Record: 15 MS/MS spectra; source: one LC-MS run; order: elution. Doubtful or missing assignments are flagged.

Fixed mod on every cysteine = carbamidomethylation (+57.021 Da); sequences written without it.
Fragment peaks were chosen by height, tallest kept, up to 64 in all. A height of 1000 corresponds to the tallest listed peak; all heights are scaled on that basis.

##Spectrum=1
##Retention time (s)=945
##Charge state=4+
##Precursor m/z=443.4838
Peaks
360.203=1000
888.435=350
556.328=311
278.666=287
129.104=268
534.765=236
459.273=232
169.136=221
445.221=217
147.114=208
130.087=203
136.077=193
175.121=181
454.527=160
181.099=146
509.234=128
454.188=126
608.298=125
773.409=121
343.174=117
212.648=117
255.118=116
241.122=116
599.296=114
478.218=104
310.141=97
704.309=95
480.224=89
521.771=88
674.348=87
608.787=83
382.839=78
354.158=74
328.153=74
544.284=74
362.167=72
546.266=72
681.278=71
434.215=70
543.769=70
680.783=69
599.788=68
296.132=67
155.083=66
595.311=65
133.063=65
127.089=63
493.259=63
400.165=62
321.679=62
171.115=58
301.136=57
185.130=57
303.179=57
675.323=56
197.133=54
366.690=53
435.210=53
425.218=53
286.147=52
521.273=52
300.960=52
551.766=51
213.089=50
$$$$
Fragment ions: 175.12 (y1) | 303.18 (y3) | 360.20 (y4) | 459.27 (y5) | 556.33 (y6) | 278.67 (y6++) | 185.13 (b2) | 674.35 (b6) | 773.41 (b7) | 888.44 (b8) | 493.26 (b9++) | 543.77 (b10++) | 608.30 (b11++) | 286.15 (y3-NH3) | 343.17 (y4-NH3) | 534.77 (b10-H2O++) | 599.30 (b11-H2O++) | 599.79 (b11-NH3++) | 213.09 (int(DP)) | 310.14 (int(PTE-H2O)) | 328.15 (int(PTE)) | 480.22 (int(HQVD))
Plausible peptides: {"IASHHQVDPTEPVGGAR": "confident"}

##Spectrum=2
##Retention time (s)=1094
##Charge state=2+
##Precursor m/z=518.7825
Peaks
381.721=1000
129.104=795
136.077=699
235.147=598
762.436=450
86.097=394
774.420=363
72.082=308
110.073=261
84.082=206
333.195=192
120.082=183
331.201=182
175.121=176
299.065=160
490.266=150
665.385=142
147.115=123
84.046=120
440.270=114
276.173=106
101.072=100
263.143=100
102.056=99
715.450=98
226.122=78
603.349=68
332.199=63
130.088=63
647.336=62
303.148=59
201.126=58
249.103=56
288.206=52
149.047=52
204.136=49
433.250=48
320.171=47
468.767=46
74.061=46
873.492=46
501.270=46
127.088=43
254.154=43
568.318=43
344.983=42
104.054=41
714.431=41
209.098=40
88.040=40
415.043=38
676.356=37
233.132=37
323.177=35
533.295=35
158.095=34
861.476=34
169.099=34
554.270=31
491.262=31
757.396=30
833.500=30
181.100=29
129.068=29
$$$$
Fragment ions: 147.12 (y1) | 204.14 (y2) | 332.20 (y4) | 433.25 (y5) | 490.27 (y6) | 603.35 (y7) | 774.42 (y9) | 873.49 (y10) | 263.14 (b2) | 129.10 (y1-H2O) | 130.09 (y1-NH3) | 757.40 (y9-NH3) | 235.15 (a2) | 72.08 (immonium V) | 74.06 (immonium T) | 84.08 (immonium K-NH3) | 86.10 (immonium L/I) | 136.08 (immonium Y)
Plausible peptides: {"YVGNLGTGAGK": "probable"}

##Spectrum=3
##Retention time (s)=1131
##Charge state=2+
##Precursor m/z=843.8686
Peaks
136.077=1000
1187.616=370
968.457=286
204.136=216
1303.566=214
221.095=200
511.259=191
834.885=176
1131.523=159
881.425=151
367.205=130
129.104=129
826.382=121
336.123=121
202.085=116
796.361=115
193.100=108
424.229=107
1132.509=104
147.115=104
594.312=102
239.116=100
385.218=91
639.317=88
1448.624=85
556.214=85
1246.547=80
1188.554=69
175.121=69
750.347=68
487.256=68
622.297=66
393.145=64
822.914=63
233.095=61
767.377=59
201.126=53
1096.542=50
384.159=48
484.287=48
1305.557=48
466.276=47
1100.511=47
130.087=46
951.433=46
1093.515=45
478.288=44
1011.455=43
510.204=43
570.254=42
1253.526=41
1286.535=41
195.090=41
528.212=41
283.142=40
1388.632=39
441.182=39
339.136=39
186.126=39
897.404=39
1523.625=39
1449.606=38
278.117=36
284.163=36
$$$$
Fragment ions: 147.12 (y1) | 570.25 (y4) | 796.36 (y6) | 897.40 (y7) | 1011.46 (y8) | 1253.53 (y10) | 202.09 (b2) | 129.10 (y1-H2O) | 130.09 (y1-NH3) | 136.08 (immonium Y)
Plausible peptides: {"SNMTNQNTPEYMEK": "likely"}

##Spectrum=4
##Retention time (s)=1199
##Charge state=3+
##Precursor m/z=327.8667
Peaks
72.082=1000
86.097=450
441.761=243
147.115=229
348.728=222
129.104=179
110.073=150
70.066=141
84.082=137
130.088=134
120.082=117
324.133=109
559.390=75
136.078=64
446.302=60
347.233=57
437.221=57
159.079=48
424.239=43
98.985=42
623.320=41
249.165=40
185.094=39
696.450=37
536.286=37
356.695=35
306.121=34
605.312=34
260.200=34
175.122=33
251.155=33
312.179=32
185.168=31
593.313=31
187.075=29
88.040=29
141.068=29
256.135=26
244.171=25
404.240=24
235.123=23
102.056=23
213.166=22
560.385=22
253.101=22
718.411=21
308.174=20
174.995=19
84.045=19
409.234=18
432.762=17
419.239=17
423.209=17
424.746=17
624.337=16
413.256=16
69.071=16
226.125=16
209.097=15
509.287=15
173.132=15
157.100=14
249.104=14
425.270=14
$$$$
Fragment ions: 147.12 (y1) | 260.20 (y2) | 347.23 (y3) | 446.30 (y4) | 559.39 (y5) | 696.45 (y6) | 348.73 (y6++) | 441.76 (y8++) | 157.10 (b2) | 536.29 (b5) | 130.09 (y1-NH3) | 404.24 (y7-H2O++) | 409.23 (b8-H2O++) | 129.10 (a2) | 159.08 (int(GE-CO)) | 187.08 (int(GE)) | 251.16 (int(HL)) | 306.12 (int(GEH-H2O)) | 324.13 (int(GEH)) | 437.22 (int(GEHL)) | 72.08 (immonium V) | 84.05 (immonium E-H2O) | 84.08 (immonium K-NH3) | 86.10 (immonium L/I) | 102.06 (immonium E) | 110.07 (immonium H)
Plausible peptides: {"VGEHLVSIK": "confident"}

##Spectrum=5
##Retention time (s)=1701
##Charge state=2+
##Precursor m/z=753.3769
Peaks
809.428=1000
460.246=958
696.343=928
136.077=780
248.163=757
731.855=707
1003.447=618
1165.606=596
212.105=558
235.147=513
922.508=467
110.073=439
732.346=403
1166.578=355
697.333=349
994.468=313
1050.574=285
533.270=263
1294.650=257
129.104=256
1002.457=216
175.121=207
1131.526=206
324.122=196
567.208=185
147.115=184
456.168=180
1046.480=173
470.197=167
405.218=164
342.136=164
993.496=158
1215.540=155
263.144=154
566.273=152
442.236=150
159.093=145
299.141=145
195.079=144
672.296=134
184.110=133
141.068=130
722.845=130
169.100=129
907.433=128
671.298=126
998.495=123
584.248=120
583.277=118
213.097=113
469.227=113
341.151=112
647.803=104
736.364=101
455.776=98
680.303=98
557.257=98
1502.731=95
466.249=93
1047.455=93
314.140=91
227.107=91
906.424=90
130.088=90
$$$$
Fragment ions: 175.12 (y1) | 533.27 (y4) | 696.34 (y5) | 809.43 (y6) | 405.22 (y6++) | 922.51 (y7) | 1050.57 (y8) | 1165.61 (y9) | 1294.65 (y10) | 212.11 (b2) | 341.15 (b3) | 584.25 (b5) | 697.33 (b6) | 195.08 (b2-NH3) | 324.12 (b3-NH3) | 567.21 (b5-NH3) | 680.30 (b6-NH3) | 184.11 (a2) | 342.14 (int(PED)) | 470.20 (int(PEDQ)) | 583.28 (int(PEDQI)) | 136.08 (immonium Y)
Plausible peptides: {"NPEDQILYQTER": "confident"}

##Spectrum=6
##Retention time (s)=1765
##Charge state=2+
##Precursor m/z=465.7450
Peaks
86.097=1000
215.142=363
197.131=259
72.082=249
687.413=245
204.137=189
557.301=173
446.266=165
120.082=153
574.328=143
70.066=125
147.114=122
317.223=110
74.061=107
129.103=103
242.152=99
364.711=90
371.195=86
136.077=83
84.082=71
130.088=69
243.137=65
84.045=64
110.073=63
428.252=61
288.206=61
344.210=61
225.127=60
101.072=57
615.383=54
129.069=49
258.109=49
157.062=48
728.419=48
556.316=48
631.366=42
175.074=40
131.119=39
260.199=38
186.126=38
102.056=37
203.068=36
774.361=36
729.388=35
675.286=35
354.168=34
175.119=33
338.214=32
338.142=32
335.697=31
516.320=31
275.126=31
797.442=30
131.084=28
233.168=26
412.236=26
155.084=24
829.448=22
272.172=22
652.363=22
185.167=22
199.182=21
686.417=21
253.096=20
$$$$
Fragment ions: 147.11 (y1) | 260.20 (y2) | 631.37 (y5) | 728.42 (y6) | 364.71 (y6++) | 203.07 (b2) | 129.10 (y1-H2O) | 130.09 (y1-NH3) | 175.07 (a2) | 70.07 (immonium P) | 84.08 (immonium K-NH3) | 86.10 (immonium L/I)
Plausible peptides: {"SDPANWLK": "possible"}

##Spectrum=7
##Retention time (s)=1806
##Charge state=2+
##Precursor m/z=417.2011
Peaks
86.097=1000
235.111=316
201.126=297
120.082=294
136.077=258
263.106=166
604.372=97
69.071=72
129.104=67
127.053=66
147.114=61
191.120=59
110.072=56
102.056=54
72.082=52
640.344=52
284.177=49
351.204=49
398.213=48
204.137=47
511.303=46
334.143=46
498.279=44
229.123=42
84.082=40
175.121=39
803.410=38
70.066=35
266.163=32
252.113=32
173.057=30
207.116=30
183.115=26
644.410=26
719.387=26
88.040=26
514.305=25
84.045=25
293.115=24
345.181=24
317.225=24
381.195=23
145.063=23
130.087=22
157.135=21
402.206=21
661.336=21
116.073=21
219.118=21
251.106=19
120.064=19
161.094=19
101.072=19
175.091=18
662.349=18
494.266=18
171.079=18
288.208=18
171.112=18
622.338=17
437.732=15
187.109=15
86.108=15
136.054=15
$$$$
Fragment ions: 147.11 (y1) | 204.14 (y2) | 351.20 (y3) | 498.28 (y4) | 661.34 (y5) | 173.06 (b2) | 129.10 (y1-H2O) | 130.09 (y1-NH3) | 187.11 (y2-NH3) | 145.06 (a2) | 84.08 (immonium K-NH3) | 88.04 (immonium D) | 120.08 (immonium F) | 136.08 (immonium Y)
Plausible peptides: {"GDYFFGK": "likely"}

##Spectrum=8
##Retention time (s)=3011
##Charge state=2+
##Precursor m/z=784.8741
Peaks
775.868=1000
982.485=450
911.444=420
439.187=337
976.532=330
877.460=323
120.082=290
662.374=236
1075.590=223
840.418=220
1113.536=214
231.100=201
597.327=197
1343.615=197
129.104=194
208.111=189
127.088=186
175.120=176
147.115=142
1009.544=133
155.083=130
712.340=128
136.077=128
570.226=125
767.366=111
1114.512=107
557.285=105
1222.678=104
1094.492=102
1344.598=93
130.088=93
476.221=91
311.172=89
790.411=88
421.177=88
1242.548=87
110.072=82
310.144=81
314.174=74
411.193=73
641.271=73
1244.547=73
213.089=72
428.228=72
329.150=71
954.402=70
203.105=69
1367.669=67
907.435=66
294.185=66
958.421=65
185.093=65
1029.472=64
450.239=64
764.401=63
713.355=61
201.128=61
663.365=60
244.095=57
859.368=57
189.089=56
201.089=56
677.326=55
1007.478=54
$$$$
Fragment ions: 175.12 (y1) | 450.24 (y3) | 597.33 (y4) | 712.34 (y5) | 840.42 (y6) | 911.44 (y7) | 982.49 (y8) | 1113.54 (y9) | 1242.55 (y10) | 1343.62 (y11) | 208.11 (b2-H2O) | 310.14 (b3-NH3) | 439.19 (b4-NH3) | 570.23 (b5-NH3) | 641.27 (b6-NH3) | 954.40 (b9-H2O) | 775.87 (parent-H2O++) | 203.11 (int(TE-CO)) | 213.09 (int(TE-H2O)) | 231.10 (int(TE)) | 244.10 (int(QD)) | 120.08 (immonium F)
Plausible peptides: {"QPTEMAAQDFFQR": "confident"}

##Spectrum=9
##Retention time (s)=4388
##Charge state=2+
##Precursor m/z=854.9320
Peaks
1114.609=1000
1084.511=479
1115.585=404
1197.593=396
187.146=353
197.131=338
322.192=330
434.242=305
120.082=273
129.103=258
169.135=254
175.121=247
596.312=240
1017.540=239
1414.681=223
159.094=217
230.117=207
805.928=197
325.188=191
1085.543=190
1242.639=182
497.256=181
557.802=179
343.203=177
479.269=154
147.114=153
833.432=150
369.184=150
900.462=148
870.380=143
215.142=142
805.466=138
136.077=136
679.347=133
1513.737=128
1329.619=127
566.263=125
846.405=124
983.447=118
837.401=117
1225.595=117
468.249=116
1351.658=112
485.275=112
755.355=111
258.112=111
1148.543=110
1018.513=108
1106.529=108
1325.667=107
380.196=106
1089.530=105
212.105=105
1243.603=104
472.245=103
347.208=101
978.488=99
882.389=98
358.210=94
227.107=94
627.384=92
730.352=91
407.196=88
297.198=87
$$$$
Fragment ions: 175.12 (y1) | 322.19 (y2) | 566.26 (y4) | 679.35 (y5) | 215.14 (b2) | 343.20 (b3) | 472.25 (b4) | 833.43 (y6-NH3) | 1089.53 (y8-NH3) | 197.13 (b2-H2O) | 325.19 (b3-H2O) | 187.15 (a2) | 846.41 (parent-NH3++) | 120.08 (immonium F)
Plausible peptides: {"TIQEMQQK(+43.01)LEDFR": "probable"}

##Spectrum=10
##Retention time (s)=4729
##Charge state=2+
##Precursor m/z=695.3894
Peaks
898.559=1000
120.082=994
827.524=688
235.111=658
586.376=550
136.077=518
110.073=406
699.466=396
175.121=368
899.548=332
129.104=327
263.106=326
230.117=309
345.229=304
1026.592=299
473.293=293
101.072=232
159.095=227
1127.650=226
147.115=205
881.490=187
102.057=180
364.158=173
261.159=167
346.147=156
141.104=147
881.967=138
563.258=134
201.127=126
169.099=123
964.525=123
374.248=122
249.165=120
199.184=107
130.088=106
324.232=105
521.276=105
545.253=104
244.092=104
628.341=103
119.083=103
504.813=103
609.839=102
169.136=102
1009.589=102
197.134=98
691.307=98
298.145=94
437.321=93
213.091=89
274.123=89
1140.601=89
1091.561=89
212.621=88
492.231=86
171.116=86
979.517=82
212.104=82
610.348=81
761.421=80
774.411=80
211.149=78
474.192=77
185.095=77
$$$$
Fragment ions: 175.12 (y1) | 345.23 (y3) | 473.29 (y4) | 586.38 (y5) | 699.47 (y6) | 827.52 (y7) | 898.56 (y8) | 1127.65 (y10) | 263.11 (b2) | 364.16 (b3) | 563.26 (b5) | 691.31 (b6) | 1009.59 (y9-NH3) | 346.15 (b3-H2O) | 235.11 (a2) | 171.12 (int(GL)) | 212.10 (int(TQ-H2O)) | 230.12 (int(TQ)) | 101.07 (immonium Q) | 120.08 (immonium F)
Plausible peptides: {"DFTQAQILQGLR": "confident"}

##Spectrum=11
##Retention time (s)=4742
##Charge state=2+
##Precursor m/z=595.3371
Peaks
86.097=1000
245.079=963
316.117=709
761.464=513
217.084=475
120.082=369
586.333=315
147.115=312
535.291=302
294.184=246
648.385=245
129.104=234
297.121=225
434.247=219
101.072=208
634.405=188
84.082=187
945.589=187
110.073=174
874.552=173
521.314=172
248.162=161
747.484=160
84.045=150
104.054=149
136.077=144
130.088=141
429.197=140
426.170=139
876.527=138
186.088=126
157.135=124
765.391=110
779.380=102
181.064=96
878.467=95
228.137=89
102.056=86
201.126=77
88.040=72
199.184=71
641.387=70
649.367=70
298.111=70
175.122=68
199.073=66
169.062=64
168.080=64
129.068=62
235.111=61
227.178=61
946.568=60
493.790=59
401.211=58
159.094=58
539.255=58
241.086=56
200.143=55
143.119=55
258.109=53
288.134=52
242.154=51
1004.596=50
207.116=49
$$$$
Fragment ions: 147.12 (y1) | 248.16 (y2) | 434.25 (y3) | 535.29 (y4) | 648.39 (y5) | 761.46 (y6) | 874.55 (y7) | 945.59 (y8) | 245.08 (b2) | 316.12 (b3) | 429.20 (b4) | 129.10 (y1-H2O) | 130.09 (y1-NH3) | 298.11 (b3-H2O) | 88.04 (a1) | 217.08 (a2) | 401.21 (a4) | 586.33 (parent-H2O++) | 199.18 (int(IL-CO)) | 227.18 (int(IL)) | 84.05 (immonium E-H2O) | 84.08 (immonium K-NH3) | 86.10 (immonium L/I) | 102.06 (immonium E) | 159.09 (immonium W)
Plausible peptides: {"DEAILITWTK": "confident"}

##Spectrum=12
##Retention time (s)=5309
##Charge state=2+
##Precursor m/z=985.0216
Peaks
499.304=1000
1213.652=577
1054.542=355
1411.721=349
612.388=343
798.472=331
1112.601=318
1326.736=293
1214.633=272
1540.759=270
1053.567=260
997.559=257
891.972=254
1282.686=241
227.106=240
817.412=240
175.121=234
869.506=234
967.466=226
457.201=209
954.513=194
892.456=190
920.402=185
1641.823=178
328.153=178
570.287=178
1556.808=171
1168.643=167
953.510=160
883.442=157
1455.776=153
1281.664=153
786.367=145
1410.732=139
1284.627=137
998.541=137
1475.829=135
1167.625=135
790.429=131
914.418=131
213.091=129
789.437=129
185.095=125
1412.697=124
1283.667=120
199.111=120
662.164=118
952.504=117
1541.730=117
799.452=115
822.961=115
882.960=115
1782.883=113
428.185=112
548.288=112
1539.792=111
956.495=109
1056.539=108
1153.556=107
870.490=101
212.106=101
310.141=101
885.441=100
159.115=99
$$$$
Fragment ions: 175.12 (y1) | 499.30 (y5) | 612.39 (y6) | 798.47 (y7) | 869.51 (y8) | 997.56 (y9) | 1112.60 (y10) | 1213.65 (y11) | 1326.74 (y12) | 1455.78 (y13) | 1556.81 (y14) | 891.97 (y16++) | 548.29 (y10-NH3++) | 1539.79 (y14-NH3) | 882.96 (y16-H2O++) | 883.44 (y16-NH3++) | 1153.56 (b11-H2O) | 159.12 (a2) | 199.11 (int(PE-CO)) | 227.11 (int(PE)) | 310.14 (int(PET-H2O)) | 328.15 (int(PET)) | 457.20 (int(PETE)) | 570.29 (int(PETEL))
Plausible peptides: {"SVPETELTDQAWLPAGVR": "confident"}

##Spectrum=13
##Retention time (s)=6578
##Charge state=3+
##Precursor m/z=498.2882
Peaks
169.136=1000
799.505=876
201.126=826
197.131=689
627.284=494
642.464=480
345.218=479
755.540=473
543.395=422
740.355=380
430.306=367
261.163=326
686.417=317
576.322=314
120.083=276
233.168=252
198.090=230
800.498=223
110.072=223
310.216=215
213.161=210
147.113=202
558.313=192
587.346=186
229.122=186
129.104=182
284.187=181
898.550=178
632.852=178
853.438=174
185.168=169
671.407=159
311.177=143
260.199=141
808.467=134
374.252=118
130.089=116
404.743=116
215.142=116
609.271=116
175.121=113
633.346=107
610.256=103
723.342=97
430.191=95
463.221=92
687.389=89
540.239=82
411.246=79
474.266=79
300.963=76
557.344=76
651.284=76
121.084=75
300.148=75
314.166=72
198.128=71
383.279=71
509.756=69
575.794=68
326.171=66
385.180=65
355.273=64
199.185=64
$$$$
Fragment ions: 175.12 (y1) | 411.25 (y3) | 558.31 (y4) | 671.41 (y5) | 808.47 (y6) | 404.74 (y6++) | 576.32 (y9++) | 632.85 (y10++) | 229.12 (b2) | 201.13 (a2) | 110.07 (immonium H) | 120.08 (immonium F)
Plausible peptides: {"DILTEIHLFVHR": "probable"}

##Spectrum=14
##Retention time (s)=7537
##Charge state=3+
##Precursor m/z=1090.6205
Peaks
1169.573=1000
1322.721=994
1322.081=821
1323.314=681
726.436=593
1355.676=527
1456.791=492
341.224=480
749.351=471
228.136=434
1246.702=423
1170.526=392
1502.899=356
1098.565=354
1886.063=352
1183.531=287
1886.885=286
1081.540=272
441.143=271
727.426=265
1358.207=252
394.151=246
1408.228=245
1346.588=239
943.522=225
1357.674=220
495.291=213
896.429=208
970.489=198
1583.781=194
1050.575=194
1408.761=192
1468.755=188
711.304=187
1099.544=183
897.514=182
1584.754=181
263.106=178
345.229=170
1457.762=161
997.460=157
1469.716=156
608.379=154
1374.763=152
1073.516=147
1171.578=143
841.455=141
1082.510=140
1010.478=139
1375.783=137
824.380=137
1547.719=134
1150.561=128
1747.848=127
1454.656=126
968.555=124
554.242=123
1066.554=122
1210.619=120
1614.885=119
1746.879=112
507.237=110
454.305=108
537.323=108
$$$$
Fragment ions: 1050.58 (y10) | 1246.70 (y12) | 1374.76 (y13) | 1886.06 (y18) | 943.52 (y18++) | 228.14 (b2) | 341.22 (b3) | 454.31 (b4) | 608.38 (b6-H2O)
Plausible peptides: {"NILLTAPESSILMPESVVKPVPAPQAVQPSR with an M+1 precursor": "possible"}

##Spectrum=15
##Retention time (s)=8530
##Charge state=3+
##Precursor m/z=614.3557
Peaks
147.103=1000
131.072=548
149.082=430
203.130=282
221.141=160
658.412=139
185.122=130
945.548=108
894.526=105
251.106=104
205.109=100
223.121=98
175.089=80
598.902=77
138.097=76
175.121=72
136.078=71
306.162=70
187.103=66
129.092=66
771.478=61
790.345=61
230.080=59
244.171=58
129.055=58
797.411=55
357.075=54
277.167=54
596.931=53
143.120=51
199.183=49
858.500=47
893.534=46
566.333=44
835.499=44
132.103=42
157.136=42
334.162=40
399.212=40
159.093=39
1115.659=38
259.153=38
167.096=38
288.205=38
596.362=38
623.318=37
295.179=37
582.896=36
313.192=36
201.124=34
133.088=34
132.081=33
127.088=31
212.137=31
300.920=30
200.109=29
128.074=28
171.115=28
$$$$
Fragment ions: 175.12 (y1) | 288.21 (y2) | 658.41 (y5) | 771.48 (y6) | 858.50 (y7) | 945.55 (y8) | 1115.66 (y10) | 230.08 (b2) | 797.41 (b9)
Plausible peptides: {"NDGAAILAAVSSIAQK(+43.01)IR": "possible"}

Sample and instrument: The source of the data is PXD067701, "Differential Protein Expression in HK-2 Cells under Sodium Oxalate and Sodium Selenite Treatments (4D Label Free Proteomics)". Sample: Homo sapiens. Human proximal tubular HK-2 cells were exposed to sodium oxalate (with sodium selenite also studied) to investigate oxalate-induced injury and ferroptosis by label-free proteomics. These runs hold untreated HK-2 cells and sodium oxalate-treated cells, three replicates each. Conditions of this sample: strain: HK-2; material: cells. Proteins were subjected to digestion with trypsin. Acquisition: HCD on Q Exactive.